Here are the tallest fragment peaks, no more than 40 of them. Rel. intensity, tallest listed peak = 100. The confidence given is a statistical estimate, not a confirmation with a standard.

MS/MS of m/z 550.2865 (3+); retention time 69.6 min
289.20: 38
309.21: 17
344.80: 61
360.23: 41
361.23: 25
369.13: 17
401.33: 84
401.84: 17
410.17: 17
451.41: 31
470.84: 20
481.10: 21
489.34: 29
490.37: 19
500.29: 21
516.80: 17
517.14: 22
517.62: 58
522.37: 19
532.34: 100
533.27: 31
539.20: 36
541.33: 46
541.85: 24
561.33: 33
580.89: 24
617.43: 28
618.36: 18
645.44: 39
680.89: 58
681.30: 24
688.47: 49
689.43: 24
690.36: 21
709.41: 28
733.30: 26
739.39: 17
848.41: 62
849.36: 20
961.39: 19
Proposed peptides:
#1 (tmtpro)-LQAALDDEEAGGR (high)
Elemental formula: C62[13C]7H114N18[15N]2O26 | Calculated mass: 1647.8389 Da | Backbone bonds with an ion: 8 of 12 | Source protein: Heterogeneous nuclear ribonucleoprotein U (HNRNPU, Q00839) | Position in protein: 38-50 | Observed mass: 1647.838 Da
Fragment assignments:
289.20 → y3+ +GGR
360.23 → y4+ +A
489.34 → y5+ +E
733.30 → y7+ +DE
848.41 → y8+ +D
961.39 → y9+ +L
481.10 → y9++
517.14 → y10++ +A
617.43 → b3+ +(tmtpro)-LQA
688.47 → b4+ +A
580.89 → b8++
645.44 → b9++ +E
680.89 → b10++ +A
709.41 → b11++ +G
689.43 → b4+ M+1
849.36 → y8+ M+1

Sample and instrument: The specimen is from Homo sapiens. Conditions of this sample: material: cultured cells; extract: OOPS interface (RNA-bound proteins); mixed conditions: mesothelioma patient-derived cell lines 7T, 8T, 13T and healthy primary control cells. Digestion was done with trypsin. The mass spectrometer used was Orbitrap Fusion Lumos, with CID as the fragmentation method. Expect fragment mass errors of up to 0.5 m/z.